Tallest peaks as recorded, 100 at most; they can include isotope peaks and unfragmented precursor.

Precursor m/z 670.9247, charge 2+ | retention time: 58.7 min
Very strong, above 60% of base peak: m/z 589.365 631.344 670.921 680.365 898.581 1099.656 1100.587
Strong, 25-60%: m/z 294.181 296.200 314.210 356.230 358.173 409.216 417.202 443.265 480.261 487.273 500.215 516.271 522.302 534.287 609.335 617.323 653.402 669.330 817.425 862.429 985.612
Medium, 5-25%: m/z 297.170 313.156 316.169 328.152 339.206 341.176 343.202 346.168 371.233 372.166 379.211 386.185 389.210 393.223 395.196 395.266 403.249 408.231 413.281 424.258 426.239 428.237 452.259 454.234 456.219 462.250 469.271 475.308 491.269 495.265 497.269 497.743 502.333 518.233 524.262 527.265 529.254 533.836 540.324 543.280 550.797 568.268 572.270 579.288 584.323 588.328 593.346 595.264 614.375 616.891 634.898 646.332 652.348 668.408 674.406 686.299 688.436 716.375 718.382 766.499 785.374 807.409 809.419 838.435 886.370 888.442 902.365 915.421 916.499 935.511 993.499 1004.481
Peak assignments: 502.333 [y4] | 589.365 [y5 +S] | 688.436 [y6 +V] | 898.581 [y8 +PL] | 985.612 [y9 +S] | 1099.656 [y10 +N] | 614.375 [y11 2+ +K] | 356.230 [b3 +LKN] | 443.265 [b4 +S] | 540.324 [b5 +P] | 653.402 [b6 +L] | 339.206 [b3-NH3] | 426.239 [b4-NH3] | 522.302 [b5-H2O] | 670.921 [prec 2+]
Peptide: LKNSPLVSRLTL (0.99)
Modified residues: none
Theoretical neutral mass: 1339.8187 Da
Explained intensity: 25%
From protein: Malate dehydrogenase (Cadr_000023726, A0A5N4CXG3)
Organism: Camelus dromedarius
Precursor neutral mass: 1339.835 Da
Stretches of unproven order: R9-L12

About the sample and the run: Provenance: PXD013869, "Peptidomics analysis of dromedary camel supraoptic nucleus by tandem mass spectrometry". organism=Camelus dromedarius. Sample conditions: run type: fraction series; material: supraoptic nucleus; setting: winter; extract: aqueous 2,5-dihydroxybenzoic acid extract, C18 HPLC fraction. Which protease was used? None; the peptides were measured undigested. Instrument | impact HD.